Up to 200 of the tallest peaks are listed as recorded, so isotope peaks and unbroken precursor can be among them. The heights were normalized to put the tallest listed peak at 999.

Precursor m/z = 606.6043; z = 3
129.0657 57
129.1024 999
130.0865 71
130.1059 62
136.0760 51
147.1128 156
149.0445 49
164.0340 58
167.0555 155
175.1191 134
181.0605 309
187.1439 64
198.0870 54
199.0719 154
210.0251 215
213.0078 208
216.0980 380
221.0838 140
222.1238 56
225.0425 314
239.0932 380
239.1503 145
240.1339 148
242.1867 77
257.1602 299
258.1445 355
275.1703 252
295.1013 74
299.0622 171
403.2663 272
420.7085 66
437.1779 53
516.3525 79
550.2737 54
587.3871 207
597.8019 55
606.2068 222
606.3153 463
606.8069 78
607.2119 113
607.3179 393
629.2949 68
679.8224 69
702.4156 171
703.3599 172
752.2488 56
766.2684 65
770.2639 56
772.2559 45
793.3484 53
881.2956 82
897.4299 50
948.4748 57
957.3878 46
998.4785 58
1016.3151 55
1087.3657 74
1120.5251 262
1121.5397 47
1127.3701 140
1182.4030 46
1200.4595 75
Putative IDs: {"SQEDTHGDDMDALKQK": "secure"}
PTMs: none
Chemical formula: C72H116N22O31S
Matched intensity: 43%
Cleavages seen: 11 of 15
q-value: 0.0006
Source protein: Superoxide dismutase copper/zinc binding domain-containing protein (DPMN_117744, A0A9D4JL19)
Position in protein: 40-55
Species: Dreissena polymorpha
Measured neutral mass: 1816.791 Da
Marked peaks: [(129.1024, "y1-H2O+"), (130.0865, "y1-NH3+"), (130.1059, "y1-H2O+ M+1"), (147.1128, "y1+"), (198.0870, "b2-H2O+"), (199.0719, "b2-NH3+"), (216.0980, "b2+"), (257.1602, "y2-H2O+"), (258.1445, "y2-NH3+"), (275.1703, "y2+"), (403.2663, "y3+"), (516.3525, "y4+"), (587.3871, "y5+"), (629.2949, "y11++"), (679.8224, "y12++"), (702.4156, "y6+"), (793.3484, "y14-NH3++"), (948.4748, "y8+"), (1120.5251, "y10+")]

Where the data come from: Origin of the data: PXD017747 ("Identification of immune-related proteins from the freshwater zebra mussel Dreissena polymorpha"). Organism: Dreissena polymorpha. The sample was digested using trypsin. Mass spectrometer: Q Exactive HF.